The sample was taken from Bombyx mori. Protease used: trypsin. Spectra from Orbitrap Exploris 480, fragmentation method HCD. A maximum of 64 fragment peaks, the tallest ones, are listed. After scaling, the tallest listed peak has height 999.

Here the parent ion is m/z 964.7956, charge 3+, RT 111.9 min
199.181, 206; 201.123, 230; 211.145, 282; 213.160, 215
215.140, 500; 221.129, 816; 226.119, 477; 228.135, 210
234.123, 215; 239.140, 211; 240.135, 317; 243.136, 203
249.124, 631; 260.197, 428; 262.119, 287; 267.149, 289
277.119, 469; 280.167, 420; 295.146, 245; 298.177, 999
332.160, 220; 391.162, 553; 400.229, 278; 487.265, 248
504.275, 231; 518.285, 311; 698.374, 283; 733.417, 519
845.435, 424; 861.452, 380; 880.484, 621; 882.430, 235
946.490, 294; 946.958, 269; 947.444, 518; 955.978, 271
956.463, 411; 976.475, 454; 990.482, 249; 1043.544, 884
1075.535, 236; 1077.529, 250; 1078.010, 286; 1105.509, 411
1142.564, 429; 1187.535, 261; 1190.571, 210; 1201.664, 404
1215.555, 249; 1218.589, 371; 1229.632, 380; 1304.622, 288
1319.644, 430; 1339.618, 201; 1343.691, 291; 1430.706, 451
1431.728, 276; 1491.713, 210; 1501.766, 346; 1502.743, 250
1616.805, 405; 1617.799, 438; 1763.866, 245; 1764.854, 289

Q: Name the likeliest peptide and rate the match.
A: LTTFFENFEFDASNSVYFSKEEIK
Conf.: 99%
Alternatives: none found

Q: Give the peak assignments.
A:
215.140 b2
260.197 y2
298.177 b3-H2O
391.162 FEN internal
518.285 y4
733.417 y6
880.484 y7
882.430 y15(2+)
946.958 y16(2+)
1043.544 y8
1215.555 y20(2+)
1229.632 y10
1339.618 y22(2+)
1343.691 y11
1430.706 y12
1501.766 y13
1616.805 y14
1617.799 y14 isotope
1763.866 y15
1764.854 y15 isotope

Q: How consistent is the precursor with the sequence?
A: Calculated m/z 964.7920 implies an error of +3.7 ppm.

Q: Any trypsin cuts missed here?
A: 1 in total, after K20.

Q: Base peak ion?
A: The peak at m/z 298.177 belongs to b3-H2O, i.e. the first 3 residues (LTT), charge 1+ after loss of water.

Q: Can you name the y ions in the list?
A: y2, y4, y6, y7, y8, y10, y11, y12, y13, y14, y15, y16, y20 and y22.